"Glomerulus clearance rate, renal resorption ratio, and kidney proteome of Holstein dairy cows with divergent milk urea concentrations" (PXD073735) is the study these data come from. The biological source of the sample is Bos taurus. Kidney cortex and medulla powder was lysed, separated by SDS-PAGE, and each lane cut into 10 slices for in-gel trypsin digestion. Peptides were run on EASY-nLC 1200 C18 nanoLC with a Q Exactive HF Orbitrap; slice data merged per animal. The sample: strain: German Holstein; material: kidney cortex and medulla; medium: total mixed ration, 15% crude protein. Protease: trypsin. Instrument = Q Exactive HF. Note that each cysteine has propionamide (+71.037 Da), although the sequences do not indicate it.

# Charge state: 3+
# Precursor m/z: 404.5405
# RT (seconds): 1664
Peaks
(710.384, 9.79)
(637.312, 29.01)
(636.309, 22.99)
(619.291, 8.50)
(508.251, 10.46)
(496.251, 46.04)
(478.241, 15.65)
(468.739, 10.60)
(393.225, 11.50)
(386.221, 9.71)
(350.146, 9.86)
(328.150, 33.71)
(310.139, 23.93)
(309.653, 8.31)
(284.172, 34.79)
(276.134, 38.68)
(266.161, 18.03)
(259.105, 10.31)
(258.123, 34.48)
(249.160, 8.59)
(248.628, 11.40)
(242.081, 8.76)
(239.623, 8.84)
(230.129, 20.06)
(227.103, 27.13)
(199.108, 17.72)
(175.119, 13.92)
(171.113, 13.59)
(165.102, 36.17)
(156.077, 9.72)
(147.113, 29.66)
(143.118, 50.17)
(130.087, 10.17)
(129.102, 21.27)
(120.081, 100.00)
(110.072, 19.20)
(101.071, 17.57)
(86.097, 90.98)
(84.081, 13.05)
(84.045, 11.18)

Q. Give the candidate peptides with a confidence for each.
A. FQPETLPDHK - 99%

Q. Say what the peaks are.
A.
mz,ion
147.113,y1+
284.172,y2+
496.251,y4+
248.628,y4++
710.384,y6+
468.739,y8++
276.134,b2+
129.102,y1-H2O+
130.087,y1-NH3+
266.161,y2-H2O+
478.241,y4-H2O+
239.623,y4-H2O++
258.123,b2-H2O+
259.105,b2-NH3+
199.108,internal PE-CO
227.103,internal PE
310.139,internal PET-H2O
328.150,internal PET
350.146,internal PDH
84.045,imm E-H2O
84.081,imm K-NH3
86.097,imm L/I
101.071,imm Q
110.072,imm H
120.081,imm F

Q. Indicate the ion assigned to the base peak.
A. The ion imm F accounts for m/z 120.081: the immonium ion of phenylalanine.